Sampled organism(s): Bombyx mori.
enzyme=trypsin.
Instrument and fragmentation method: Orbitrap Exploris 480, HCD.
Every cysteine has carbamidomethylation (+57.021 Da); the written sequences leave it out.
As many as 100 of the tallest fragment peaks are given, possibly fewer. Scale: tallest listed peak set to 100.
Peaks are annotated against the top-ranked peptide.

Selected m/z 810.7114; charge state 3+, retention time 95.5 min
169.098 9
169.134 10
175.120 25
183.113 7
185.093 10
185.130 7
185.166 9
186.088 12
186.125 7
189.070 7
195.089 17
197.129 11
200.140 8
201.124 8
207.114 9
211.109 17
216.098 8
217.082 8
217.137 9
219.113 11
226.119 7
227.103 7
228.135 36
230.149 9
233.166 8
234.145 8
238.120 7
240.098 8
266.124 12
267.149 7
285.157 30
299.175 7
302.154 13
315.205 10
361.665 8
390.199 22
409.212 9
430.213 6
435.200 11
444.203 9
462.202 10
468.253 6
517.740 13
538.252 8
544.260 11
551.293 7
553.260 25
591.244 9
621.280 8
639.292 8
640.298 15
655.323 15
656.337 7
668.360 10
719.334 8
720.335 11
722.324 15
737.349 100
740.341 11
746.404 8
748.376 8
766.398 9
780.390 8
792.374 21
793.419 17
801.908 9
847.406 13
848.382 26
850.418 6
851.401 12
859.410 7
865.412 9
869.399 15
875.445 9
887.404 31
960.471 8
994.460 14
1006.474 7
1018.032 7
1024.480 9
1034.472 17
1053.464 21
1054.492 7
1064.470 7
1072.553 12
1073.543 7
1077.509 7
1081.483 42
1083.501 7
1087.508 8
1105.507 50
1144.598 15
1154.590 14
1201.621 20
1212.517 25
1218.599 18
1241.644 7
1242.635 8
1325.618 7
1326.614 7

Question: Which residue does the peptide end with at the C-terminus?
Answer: That is lysine (K).

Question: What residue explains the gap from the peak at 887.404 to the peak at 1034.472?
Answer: The gap is 147.068, which matches phenylalanine (F), residue mass 147.068.

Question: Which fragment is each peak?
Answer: 185.093 internal PS, 185.130 internal AL, 186.088 internal QG, 195.089 b2, 216.098 internal SQ, 217.082 internal SE, 219.113 internal FA, 226.119 internal QP, 361.665 b8-H2O^2, 390.199 y3, 435.200 b9-H2O^2, 444.203 b9^2, 462.202 internal PSYN, 517.740 b10^2, 544.260 b11-H2O^2, 553.260 y4, 591.244 internal PSYNE, 621.280 b7-H2O, 639.292 b7, 640.298 y5, 719.334 y6-H2O, 722.324 b8-H2O, 737.349 y6, 740.341 b8, 847.406 y7-H2O, 848.382 y7-NH3, 859.410 a9, 865.412 y7, 869.399 b9-H2O, 887.404 b9, 994.460 y8, 1006.474 a10, 1034.472 b10, 1064.470 y9-NH3, 1077.509 a11, 1081.483 y9, 1087.508 b11-H2O, 1105.507 b11, 1212.517 y10, 1218.599 b12, 1325.618 y11, 1326.614 y11 M+1

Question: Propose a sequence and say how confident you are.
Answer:
1. GHSQGATTFFALMSEQPSYNEK (strong, 90%)

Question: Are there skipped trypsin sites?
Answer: Zero.